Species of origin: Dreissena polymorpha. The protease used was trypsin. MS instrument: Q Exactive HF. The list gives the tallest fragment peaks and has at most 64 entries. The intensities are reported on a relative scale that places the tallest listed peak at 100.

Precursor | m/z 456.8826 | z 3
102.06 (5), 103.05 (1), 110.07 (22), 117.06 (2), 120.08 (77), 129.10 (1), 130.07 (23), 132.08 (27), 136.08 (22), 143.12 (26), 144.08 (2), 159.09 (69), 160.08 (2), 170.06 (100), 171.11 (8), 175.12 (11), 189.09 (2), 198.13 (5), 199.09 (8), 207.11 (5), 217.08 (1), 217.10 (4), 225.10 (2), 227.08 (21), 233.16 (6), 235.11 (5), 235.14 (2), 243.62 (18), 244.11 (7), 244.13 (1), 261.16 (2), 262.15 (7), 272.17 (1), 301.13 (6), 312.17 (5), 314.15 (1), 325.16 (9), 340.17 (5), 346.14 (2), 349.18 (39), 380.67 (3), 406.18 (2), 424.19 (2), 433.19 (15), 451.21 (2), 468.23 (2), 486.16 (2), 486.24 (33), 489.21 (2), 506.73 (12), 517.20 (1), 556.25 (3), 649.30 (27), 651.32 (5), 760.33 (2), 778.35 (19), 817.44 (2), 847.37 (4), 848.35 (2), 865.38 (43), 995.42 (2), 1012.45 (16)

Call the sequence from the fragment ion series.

From precursor m/z 456.8826 and charge 3+, the neutral mass comes to 1367.626 Da.

y ions, from the C-terminus, starting at water plus a proton (19.018):
y1 175.12: +156.10 = R
y2 262.15: +87.03 = S
y3 349.18: +87.03 = S
y4 486.24: +137.06 = H
y5 649.30: +163.06 = Y
y6 778.35: +129.05 = E
y7 865.38: +87.03 = S
y8 1012.45: +147.07 = F
Delta (MH+ - last y): 356.18 = unidentified residues

The steps fix (356.18 Da)FSEYHSSR, where a mass stands for residues that they leave open.

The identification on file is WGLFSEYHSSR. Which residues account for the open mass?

WGL weighs 356.185, for the gap of 356.18.
The whole peptide comes to 1367.626 Da, against 1367.626 measured.

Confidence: almost certain
Peak annotations: imm(F) at 120.08; imm(W) at 159.09; y7 at 865.38; y3 at 349.18; y4 at 486.24; y5 at 649.30; internal GL-CO at 143.12; imm(H) at 110.07; imm(Y) at 136.08; y6 at 778.35; y4 2+ at 243.62; y8 at 1012.45; y7 2+ at 433.19; y8 2+ at 506.73; y1 at 175.12; y5 2+ at 325.16; internal GL at 171.11; y2 at 262.15; b2 at 244.11; internal YH at 301.13; internal LF-CO at 233.16; y4-NH3 2+ at 235.11; imm(E) at 102.06; y7-H2O at 847.37; y6-H2O 2+ at 380.67; y4-H2O at 468.23; internal HS at 225.10; y7-H2O 2+ at 424.19; y7-NH3 at 848.35; internal LF at 261.16; precursor-NH3 3+ at 451.21; y8-NH3 at 995.42; internal SEYH at 517.20